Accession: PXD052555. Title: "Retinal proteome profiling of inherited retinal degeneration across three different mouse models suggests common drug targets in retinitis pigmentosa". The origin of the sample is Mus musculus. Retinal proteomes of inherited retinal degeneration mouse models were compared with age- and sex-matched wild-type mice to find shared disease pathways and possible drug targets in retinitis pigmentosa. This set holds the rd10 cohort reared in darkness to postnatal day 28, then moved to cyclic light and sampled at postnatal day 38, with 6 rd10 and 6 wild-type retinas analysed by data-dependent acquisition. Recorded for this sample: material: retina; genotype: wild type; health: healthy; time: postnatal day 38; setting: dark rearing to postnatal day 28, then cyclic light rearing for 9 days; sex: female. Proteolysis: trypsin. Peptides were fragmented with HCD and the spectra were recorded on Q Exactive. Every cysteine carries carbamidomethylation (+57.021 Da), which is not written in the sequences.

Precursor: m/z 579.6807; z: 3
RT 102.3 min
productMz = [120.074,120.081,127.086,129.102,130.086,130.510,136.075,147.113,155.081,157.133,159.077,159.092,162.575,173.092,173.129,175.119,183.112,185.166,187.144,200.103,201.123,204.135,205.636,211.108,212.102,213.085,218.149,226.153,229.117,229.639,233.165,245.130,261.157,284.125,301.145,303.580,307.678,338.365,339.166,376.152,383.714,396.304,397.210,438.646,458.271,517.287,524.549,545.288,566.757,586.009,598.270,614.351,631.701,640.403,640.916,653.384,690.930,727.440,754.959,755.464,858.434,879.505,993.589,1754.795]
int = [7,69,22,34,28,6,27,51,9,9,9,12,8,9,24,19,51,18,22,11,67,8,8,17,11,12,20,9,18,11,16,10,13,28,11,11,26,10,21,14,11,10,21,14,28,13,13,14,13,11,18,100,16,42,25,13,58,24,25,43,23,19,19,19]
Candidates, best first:
1. EVQTAVRLLLPGELAK, 0.90
PTMs: none
Formula: C78H137N21O23
Measured neutral mass: 1736.020 Da
Residues whose order the peaks leave open: E1-V2, A5-L9, P11-L14
Annotation: 129.10 is y(1)-H2O, 130.09 is y(1)-NH3, 147.11 is y(1), 201.12 is a(2), 211.11 is b(2)-H2O, 218.15 is y(2), 229.12 is b(2), 284.13 is int(PGE), 307.68 is y(6)(2+), 339.17 is b(3)-H2O, 383.71 is b(7)-H2O(2+), 397.21 is int(LPGE), 614.35 is y(6), 640.40 is y(12)(2+), 690.93 is y(13)(2+), 727.44 is y(7), 754.96 is y(14)(2+), 755.46 is y(14)(2+) iso1, 879.51 is b(8)-H2O